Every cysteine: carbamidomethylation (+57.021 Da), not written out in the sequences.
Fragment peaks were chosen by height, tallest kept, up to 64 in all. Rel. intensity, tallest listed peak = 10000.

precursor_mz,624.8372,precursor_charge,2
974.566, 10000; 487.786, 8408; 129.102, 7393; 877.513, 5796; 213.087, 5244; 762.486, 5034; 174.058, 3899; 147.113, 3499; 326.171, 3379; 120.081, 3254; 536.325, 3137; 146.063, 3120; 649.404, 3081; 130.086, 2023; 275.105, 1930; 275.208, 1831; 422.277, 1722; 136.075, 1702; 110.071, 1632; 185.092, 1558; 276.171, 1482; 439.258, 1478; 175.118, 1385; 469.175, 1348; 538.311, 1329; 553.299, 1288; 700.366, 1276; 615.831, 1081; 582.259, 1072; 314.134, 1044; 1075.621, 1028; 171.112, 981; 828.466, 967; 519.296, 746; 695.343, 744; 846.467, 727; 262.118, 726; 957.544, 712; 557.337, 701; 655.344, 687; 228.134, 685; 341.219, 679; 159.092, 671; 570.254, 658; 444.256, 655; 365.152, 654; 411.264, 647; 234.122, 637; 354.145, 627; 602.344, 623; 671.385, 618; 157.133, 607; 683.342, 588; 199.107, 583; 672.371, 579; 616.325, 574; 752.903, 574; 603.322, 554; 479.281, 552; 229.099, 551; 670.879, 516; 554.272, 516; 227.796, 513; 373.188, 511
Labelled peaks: y1 at 147.113, y2 at 275.208, y3 at 422.277, y5 at 649.404, y6 at 762.486, y7 at 877.513, y7++ at 439.258, y8 at 974.566, y8++ at 487.786, y9 at 1075.621, y9++ at 538.311, b1 at 174.058, b2 at 275.105, y1-H2O at 129.102, y1-NH3 at 130.086, y4-NH3 at 519.296, y8-NH3 at 957.544, b3-H2O at 354.145, b4-H2O at 469.175, b5-H2O at 582.259, b6-H2O at 695.343, a1 at 146.063, p-H2O++ at 615.831, p-NH3++ at 616.325, internal-TP-CO at 171.112, internal-PD-CO at 185.092, internal-TP at 199.107, internal-PD at 213.087, internal-LN at 228.134, internal-NF-CO at 234.122, internal-NF at 262.118, internal-FK at 276.171, internal-TPD at 314.134, internal-PDL at 326.171, internal-LLN at 341.219, internal-PDLLN at 553.299, internal-PDLLNF at 700.366, immonium F at 120.081
Call: (ac)-MTPDLLNFKK, 99%
Mods: acetylation on the N-terminus | Theoretical neutral mass: 1247.6584 Da | Intensity explained: 81% | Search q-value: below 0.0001 | Stretches of unproven order: L6-N7

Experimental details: The material is from Mus musculus. The study asks how changes in global protein synthesis rates alter protein degradation and dilution rates in mammalian cells. It combines live-cell imaging and modelling with label-free proteomics of mouse fibroblasts (NIH/3T3) and mouse embryonic stem cells (CGR8) treated with cycloheximide or DMSO vehicle. The proteins had been digested by trypsin. Instrument: Orbitrap Exploris 480 (fragmentation by HCD).